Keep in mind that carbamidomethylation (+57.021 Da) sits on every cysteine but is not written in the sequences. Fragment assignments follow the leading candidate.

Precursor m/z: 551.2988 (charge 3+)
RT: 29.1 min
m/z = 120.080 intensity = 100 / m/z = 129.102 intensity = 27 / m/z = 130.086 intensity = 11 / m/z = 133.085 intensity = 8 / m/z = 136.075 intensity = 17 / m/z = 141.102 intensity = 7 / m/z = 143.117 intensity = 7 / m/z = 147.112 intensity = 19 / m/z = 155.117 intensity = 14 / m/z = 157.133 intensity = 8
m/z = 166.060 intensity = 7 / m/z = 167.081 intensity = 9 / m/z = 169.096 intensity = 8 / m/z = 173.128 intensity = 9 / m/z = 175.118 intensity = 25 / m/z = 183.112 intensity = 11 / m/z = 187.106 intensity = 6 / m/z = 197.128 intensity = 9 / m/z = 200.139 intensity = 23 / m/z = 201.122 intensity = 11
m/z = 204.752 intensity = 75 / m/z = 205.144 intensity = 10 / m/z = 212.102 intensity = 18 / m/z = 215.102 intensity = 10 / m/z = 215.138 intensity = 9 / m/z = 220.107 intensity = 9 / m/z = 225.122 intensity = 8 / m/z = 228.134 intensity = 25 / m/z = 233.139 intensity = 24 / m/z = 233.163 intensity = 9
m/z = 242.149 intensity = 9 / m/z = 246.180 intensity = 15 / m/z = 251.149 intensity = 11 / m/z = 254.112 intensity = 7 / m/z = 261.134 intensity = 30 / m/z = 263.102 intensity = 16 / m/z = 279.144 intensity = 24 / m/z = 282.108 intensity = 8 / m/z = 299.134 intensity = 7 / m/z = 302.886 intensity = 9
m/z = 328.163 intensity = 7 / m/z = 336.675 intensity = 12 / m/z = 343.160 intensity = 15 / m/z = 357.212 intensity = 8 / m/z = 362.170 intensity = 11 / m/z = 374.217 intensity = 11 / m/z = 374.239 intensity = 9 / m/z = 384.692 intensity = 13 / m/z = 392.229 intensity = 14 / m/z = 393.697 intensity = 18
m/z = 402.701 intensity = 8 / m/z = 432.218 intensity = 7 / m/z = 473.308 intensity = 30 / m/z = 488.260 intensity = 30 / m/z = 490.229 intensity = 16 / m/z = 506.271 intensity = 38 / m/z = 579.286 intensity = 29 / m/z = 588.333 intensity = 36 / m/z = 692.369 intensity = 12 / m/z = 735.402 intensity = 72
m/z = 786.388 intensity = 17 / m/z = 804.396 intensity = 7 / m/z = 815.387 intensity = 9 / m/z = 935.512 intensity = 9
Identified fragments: {"147.11": "y1+", "246.18": "y2+", "374.24": "y3+", "473.31": "y4+", "588.33": "y5+", "735.40": "y6+", "935.51": "y8+", "279.14": "b2+", "392.23": "b3+", "506.27": "b4+", "804.40": "b7+", "402.70": "b7++", "129.10": "y1-H2O+", "130.09": "y1-NH3+", "357.21": "y3-NH3+", "261.13": "b2-H2O+", "374.22": "b3-H2O+", "488.26": "b4-H2O+", "786.39": "b7-H2O+", "393.70": "b7-H2O++", "251.15": "a2+", "173.13": "int(SL-CO)", "183.11": "int(SL-H2O)", "187.11": "int(DV-CO)", "200.14": "int(IN-CO)", "201.12": "int(SL)", "212.10": "int(NP)", "215.10": "int(DV)", "228.13": "int(IN)", "263.10": "int(FD)", "299.13": "int(PNS)", "343.16": "int(DVQ)", "362.17": "int(FDV)", "490.23": "int(FDVQ)", "120.08": "imm F"}
Top candidate: [Acetyl]-VHINPNSLFDVQVK
Estimated probability: 0.85
Theoretical neutral mass: 1650.8730 Da
Matched intensity: 65%
Bond coverage: 11 of 13
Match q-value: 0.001
Neutral mass: 1650.875 Da

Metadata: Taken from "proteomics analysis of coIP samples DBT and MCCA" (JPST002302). Species sampled: Mus musculus. Sample conditions: genotype: wild type; treatment: anti-MCCA antibody pull-down. Digested with trypsin. MS instrument: Q Exactive | fragmentation: HCD.